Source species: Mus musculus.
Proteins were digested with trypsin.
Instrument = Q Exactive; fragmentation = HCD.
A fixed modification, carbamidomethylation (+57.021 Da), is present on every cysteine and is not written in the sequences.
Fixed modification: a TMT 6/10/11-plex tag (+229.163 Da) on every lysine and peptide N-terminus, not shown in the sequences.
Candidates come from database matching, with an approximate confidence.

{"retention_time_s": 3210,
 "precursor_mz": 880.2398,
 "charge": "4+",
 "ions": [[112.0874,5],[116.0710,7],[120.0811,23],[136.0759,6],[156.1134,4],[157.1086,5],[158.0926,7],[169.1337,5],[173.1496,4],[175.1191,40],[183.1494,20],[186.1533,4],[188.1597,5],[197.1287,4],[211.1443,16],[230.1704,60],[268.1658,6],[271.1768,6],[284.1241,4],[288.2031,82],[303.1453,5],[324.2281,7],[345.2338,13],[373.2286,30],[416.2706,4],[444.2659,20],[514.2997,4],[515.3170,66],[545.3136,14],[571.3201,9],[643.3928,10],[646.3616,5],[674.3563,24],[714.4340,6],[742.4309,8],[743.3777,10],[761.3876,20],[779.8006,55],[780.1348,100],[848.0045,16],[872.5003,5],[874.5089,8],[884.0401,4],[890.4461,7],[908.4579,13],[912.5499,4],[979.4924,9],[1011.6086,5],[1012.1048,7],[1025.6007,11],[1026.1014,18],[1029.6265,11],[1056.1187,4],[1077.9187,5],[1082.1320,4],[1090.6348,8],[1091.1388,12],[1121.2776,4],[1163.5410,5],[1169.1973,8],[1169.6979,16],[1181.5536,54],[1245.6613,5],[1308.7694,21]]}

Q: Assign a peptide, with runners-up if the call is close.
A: E(me)ATESFASDPILYRPVAVALDTKGPEIR
Probability: 90%
Not ruled out: n/a

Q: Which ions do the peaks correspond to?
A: 175.1191 -> y1 | 288.2031 -> y2 | 514.2997 -> y4 | 571.3201 -> y5 | 1029.6265 -> y7 | 515.3170 -> y7^2+ | 848.0045 -> y14^2+ | 1169.1973 -> y19^2+ | 779.8006 -> y19^3+ | 373.2286 -> b1 | 444.2659 -> b2 | 545.3136 -> b3 | 674.3563 -> b4 | 761.3876 -> b5 | 908.4579 -> b6 | 979.4924 -> b7 | 1181.5536 -> b9 | 157.1086 -> y1-H2O | 158.0926 -> y1-NH3 | 271.1768 -> y2-NH3 | 1011.6086 -> y7-H2O | 743.3777 -> b5-H2O | 890.4461 -> b6-H2O | 1163.5410 -> b9-H2O | 345.2338 -> a1 | 416.2706 -> a2 | 646.3616 -> a4 | 169.1337 -> int PV-CO | 183.1494 -> int PI-CO | 197.1287 -> int PV | 211.1443 -> int PI | 268.1658 -> int PVA | 284.1241 -> int GPE | 324.2281 -> int PIL | 643.3928 -> int PILYR | 112.0874 -> immonium R-NH3 | 120.0811 -> immonium F | 136.0759 -> immonium Y | 230.1704 -> cleaved tag | 780.1348 -> y19^3+ iso1 | 1169.6979 -> y19^2+ iso1

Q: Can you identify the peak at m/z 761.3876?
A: That's b5 at m/z 761.3876, in other words the first 5 residues (EATES), charge 1+.

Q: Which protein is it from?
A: Pyruvate kinase PKM (Pkm, P52480), residues 93 to 120.

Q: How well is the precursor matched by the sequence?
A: Since the calculated m/z is 880.2381, the error works out to +1.9 ppm.